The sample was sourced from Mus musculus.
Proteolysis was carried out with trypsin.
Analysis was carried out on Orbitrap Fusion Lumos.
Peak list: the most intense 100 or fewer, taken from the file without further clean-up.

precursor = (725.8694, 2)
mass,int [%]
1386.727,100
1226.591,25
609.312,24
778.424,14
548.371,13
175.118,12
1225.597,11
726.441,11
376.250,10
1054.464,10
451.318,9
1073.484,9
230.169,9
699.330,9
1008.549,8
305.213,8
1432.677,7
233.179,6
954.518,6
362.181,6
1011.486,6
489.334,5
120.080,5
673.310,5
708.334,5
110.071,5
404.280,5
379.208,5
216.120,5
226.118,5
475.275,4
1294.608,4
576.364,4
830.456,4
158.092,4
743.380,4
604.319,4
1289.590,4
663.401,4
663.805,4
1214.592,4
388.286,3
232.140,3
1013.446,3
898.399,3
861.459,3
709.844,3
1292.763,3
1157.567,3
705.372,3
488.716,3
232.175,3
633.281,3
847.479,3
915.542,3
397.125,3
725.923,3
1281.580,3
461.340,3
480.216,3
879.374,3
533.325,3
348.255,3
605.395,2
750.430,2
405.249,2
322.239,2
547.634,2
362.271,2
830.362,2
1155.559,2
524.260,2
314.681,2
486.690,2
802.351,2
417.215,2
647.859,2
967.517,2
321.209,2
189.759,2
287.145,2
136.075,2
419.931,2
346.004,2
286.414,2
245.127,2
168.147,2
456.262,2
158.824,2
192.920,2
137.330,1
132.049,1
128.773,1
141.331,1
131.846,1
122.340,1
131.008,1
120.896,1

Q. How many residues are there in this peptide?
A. A total of 10 residues.

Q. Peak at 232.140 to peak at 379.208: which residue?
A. The peaks are 147.068 apart, matching phenylalanine (F) with residue mass 147.068.

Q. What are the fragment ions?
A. y1 = 175.12, y2 = 232.14, y3 = 379.21, y5 = 673.31, b1 = 376.25, b2 = 489.33, b3 = 576.36, b4 = 663.40, b5 = 778.42, y1-NH3 = 158.09, y3-NH3 = 362.18, y5-CH4SO = 609.31, y8-CH4SO = 898.40, y9-CH4SO = 1011.49, b6-CH4SO = 861.46, a1 = 348.26, a2 = 461.34, a3 = 548.37, a5 = 750.43, imm F = 120.08, cleaved tag = 305.21

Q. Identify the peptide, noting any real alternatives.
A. (+304.21)-AISSDM(+15.99)FFGR, 99%

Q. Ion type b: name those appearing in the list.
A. b1, b2, b3, b4 and b5.

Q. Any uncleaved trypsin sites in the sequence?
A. Missed cleavages: none.

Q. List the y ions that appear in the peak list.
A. y1, y2, y3 and y5.